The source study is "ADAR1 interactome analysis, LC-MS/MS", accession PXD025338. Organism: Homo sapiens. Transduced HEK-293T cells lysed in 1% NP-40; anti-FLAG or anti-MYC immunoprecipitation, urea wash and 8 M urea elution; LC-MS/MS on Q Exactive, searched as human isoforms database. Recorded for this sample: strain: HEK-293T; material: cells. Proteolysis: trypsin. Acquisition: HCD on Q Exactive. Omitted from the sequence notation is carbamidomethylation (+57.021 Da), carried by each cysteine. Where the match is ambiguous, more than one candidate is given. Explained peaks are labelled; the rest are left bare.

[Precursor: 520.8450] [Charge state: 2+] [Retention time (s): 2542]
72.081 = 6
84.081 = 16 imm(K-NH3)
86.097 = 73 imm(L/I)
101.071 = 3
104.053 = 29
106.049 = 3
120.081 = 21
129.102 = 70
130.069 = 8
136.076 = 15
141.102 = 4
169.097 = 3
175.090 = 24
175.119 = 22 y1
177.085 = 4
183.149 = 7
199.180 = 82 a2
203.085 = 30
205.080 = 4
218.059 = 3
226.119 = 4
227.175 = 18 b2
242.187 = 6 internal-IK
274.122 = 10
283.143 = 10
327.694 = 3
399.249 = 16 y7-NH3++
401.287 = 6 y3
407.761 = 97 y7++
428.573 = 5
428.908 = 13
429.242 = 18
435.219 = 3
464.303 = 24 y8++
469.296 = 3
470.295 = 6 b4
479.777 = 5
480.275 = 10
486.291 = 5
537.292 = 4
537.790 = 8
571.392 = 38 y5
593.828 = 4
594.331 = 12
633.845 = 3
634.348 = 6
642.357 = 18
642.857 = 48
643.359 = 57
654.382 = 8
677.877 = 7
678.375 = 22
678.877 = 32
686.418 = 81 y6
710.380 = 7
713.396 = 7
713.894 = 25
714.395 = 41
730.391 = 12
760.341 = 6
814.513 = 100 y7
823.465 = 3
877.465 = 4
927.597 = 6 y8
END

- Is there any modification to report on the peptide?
  No reportable modification.

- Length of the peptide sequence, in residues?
  It contains 9 residues.

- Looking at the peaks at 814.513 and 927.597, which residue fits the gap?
  gap=113.084; residue=leucine or isoleucine (L/I); residue mass=113.084

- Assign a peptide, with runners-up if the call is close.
  - LIKDGLIIR - 99%

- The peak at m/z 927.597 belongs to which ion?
  The peak at m/z 927.597 belongs to y8, i.e. the last 8 residues (IKDGLIIR), charge 1+.

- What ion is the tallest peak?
  At m/z 814.513 the ion is y7, which denotes the last 7 residues (KDGLIIR), charge 1+.